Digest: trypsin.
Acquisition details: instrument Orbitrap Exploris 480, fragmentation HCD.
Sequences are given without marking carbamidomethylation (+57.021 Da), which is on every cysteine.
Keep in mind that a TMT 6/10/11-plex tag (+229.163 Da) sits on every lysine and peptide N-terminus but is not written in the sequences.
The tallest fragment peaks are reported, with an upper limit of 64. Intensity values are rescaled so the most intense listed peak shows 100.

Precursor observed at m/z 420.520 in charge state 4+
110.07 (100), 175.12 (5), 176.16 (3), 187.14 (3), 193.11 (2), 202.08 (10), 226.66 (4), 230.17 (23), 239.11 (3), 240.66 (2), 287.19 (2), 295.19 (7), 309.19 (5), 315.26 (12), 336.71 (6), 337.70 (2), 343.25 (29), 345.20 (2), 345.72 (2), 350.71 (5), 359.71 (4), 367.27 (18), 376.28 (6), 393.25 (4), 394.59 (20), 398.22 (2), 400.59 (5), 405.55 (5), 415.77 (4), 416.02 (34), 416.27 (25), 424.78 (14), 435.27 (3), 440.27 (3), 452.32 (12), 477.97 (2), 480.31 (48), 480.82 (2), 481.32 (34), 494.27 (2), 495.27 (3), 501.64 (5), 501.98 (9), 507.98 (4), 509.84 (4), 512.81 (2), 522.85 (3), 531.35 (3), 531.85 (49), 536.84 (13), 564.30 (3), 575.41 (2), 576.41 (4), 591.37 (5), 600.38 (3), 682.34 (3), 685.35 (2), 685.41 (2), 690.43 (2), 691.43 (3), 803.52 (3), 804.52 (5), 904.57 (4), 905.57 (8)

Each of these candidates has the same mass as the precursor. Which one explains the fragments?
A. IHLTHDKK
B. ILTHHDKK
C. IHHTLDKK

It is C, IHHTLDKK.

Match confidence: 99%
Matched peaks:
110.07 → immonium H
230.17 → cleaved tag
239.11 → int HT
240.66 → b2²⁺
309.19 → b3²⁺
315.26 → a1
343.25 → b1
350.71 → b4-H2O²⁺
359.71 → b4²⁺
367.27 → y2²⁺
376.28 → y1
400.59 → y6³⁺
416.02 → precursor-H2O⁴⁺
416.27 → precursor-H2O⁴⁺+i
424.78 → y3²⁺
435.27 → b7³⁺
452.32 → a2
480.31 → b2
481.32 → y4²⁺
522.85 → y5-H2O²⁺
531.85 → y5²⁺
591.37 → y6-H2O²⁺
600.38 → y6²⁺